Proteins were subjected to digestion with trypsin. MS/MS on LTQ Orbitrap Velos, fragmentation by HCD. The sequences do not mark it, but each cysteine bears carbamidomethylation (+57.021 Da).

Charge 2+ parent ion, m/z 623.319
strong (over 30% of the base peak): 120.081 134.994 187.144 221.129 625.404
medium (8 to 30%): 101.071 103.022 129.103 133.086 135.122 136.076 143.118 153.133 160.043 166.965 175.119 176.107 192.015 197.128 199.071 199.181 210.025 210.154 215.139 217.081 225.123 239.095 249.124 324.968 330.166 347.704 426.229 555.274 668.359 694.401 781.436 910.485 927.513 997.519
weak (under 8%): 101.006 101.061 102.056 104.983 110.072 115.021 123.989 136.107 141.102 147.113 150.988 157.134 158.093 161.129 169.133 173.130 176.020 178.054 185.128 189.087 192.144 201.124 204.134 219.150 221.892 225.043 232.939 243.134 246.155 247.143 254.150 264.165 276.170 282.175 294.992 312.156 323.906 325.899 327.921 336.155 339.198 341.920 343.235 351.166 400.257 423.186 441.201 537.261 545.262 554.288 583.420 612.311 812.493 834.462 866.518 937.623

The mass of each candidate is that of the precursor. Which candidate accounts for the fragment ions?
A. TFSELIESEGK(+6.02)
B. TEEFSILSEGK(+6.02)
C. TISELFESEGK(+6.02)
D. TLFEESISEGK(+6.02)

A - TFSELIESEGK(+6.02).

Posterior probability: 99%
Marked peaks: 102.056 imm E; 120.081 imm F; 135.122 y1-H2O+; 136.107 y1-NH3+; 153.133 y1+; 192.144 y2-H2O+; 210.154 y2+; 221.129 a2+; 249.124 b2+; 312.156 internal-SEL-H2O; 330.166 internal-SEL; 336.155 b3+; 339.198 y3+; 426.229 y4+; 537.261 y5-H2O+; 555.274 y5+; 668.359 y6+; 781.436 y7+; 910.485 y8+; 997.519 y9+